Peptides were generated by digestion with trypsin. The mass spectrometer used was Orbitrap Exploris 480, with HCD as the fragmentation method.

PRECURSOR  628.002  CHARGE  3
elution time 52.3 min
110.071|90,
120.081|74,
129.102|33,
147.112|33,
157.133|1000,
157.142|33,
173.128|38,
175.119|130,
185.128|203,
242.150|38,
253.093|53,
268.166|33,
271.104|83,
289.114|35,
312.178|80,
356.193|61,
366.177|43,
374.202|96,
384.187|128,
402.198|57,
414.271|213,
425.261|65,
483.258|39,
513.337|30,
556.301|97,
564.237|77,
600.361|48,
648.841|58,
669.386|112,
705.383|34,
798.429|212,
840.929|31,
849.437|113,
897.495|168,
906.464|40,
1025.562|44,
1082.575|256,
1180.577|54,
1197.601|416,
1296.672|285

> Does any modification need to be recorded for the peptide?
No, none.

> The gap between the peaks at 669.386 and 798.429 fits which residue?
For a gap of 129.043, the match is glutamate (E), with residue mass 129.043.

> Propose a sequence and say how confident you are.
AIGGSSIVDGQVELMLHR - 99%

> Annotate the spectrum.
110.071 -> imm(H); 157.133 -> a2; 175.119 -> y1; 185.128 -> b2; 242.150 -> b3; 289.114 -> internal-GGSS; 312.178 -> y2; 425.261 -> y3; 556.301 -> y4; 648.841 -> y11(2+); 669.386 -> y5; 705.383 -> y12(2+); 798.429 -> y6; 840.929 -> y16-NH3(2+); 849.437 -> y16(2+); 897.495 -> y7; 1025.562 -> y8; 1082.575 -> y9; 1180.577 -> y10-NH3; 1197.601 -> y10; 1296.672 -> y11

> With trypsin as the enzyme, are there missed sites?
The peptide contains none.

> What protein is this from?
Alpha-mannosidase (HID58_008604, A0ABQ8DQ50, Brassica napus), residues 814 to 831 (not unique: other genes encoding it, 3).

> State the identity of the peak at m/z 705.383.
Assignment for m/z 705.383: y12(2+), i.e. the last 12 residues (IVDGQVELMLHR), charge 2+.

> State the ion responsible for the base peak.
m/z 157.133 is due to a2, that is, the first 2 residues (AI), charge 1+, minus CO.